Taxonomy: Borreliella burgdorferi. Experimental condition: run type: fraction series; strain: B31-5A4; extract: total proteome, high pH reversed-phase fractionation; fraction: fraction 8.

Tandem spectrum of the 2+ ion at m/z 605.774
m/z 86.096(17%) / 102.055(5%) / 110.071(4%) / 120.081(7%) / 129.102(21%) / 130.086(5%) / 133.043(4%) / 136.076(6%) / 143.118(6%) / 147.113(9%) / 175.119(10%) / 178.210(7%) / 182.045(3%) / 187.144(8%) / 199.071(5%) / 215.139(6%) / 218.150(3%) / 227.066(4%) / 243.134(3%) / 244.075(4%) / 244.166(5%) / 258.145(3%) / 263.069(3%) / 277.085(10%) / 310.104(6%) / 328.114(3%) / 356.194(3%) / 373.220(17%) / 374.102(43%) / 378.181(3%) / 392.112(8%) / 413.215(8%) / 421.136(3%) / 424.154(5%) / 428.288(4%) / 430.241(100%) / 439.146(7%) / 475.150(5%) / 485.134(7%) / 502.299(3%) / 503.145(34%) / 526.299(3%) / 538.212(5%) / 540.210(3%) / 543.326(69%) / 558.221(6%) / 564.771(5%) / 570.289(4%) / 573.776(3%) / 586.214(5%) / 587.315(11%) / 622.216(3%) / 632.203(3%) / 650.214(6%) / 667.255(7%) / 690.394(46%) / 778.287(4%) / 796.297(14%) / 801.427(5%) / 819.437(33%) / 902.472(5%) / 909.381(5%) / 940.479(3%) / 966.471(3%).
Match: EDM[Oxidation]EFLGPTR (high)
Modified residues: oxidation on M3
Theoretical neutral mass: 1209.5336 Da
Bond coverage: 7 of 9
Residues the ladder does not order: E1-D2, P8-T9
Ions assigned: [(86.096, "imm. L/I"), (102.055, "a1"), (120.081, "imm. F"), (175.119, "y1"), (227.066, "b2-H2O"), (263.069, "DM[Oxidation] internal"), (277.085, "M[Oxidation]E internal"), (328.114, "b3-CH4SO"), (356.194, "y3-NH3"), (373.220, "y3"), (374.102, "b3-H2O"), (392.112, "b3"), (413.215, "y4-NH3"), (424.154, "M[Oxidation]EF internal"), (430.241, "y4"), (503.145, "b4-H2O"), (526.299, "y5-NH3"), (543.326, "y5"), (573.776, "precursor-CH4SO^2+"), (650.214, "b5-H2O"), (690.394, "y6"), (801.427, "y7-H2O"), (819.437, "y7"), (902.472, "y8-CH4SO"), (966.471, "y8")]